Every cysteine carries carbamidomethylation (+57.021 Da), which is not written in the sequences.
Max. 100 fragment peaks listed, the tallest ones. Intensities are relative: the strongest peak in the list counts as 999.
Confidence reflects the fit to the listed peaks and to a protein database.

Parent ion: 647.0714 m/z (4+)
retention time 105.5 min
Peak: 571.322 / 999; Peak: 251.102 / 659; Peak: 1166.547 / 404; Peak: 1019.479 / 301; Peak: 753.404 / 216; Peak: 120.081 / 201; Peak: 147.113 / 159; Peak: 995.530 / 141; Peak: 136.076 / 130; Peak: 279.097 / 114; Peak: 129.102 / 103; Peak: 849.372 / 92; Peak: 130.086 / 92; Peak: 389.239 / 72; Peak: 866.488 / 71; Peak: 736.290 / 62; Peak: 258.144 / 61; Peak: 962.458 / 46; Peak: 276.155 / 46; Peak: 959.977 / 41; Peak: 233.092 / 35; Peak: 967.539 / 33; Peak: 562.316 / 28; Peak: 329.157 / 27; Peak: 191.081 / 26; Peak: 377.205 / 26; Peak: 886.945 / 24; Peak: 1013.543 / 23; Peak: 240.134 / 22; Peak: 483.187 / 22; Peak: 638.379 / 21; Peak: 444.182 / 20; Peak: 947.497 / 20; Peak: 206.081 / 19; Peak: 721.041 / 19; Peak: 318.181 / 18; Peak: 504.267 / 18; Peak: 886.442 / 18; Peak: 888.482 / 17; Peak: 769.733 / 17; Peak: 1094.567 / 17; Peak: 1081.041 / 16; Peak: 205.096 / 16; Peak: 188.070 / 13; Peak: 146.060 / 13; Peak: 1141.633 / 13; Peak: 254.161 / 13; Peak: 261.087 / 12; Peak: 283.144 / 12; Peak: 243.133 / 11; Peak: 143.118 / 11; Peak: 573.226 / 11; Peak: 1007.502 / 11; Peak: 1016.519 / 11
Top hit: DYFGLLYEDRGDPRVWVDLEK (prob. 0.90)
Molecular formula: C119H173N29O36; Theoretical neutral mass: 2584.2598 Da; Bond coverage: 8 of 20; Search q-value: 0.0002; Protein: Protein 4.1 homolog isoform X1 (LOC113494423, A0A7E5VJS5); Taxon: Trichoplusia ni; Stretches of unproven order: D1-Y2, F3-G4, L5-D12, P13-R14, V15-V17
Ions assigned: y1+ = 147.113, y2+ = 276.155, y3+ = 389.239, y4+ = 504.267, y7+ = 888.482, y9+ = 1141.633, y9++ = 571.322, y19+++ = 769.733, b2+ = 279.097, b4+ = 483.187, y1-H2O+ = 129.102, y1-NH3+ = 130.086, y2-H2O+ = 258.144, y9-H2O++ = 562.316, b2-H2O+ = 261.087, a2+ = 251.102, FG internal = 205.096, LE internal = 243.133, PR internal = 254.161, FGL internal = 318.181, DRG internal = 329.157, DRGD internal = 444.182, PRVWV internal = 638.379, PRVWVD internal = 753.404, immonium F = 120.081, immonium Y = 136.076

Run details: Sample species: Trichoplusia ni. Experimental condition: strain: High Five cells; material: purified recombinant human UBR4/KCMF1/CALM1 complex with copurified insect proteins; extract: HisTrap affinity and size-exclusion purification. The proteins underwent trypsin digestion. Instrument and fragmentation method: Orbitrap Exploris 480, HCD.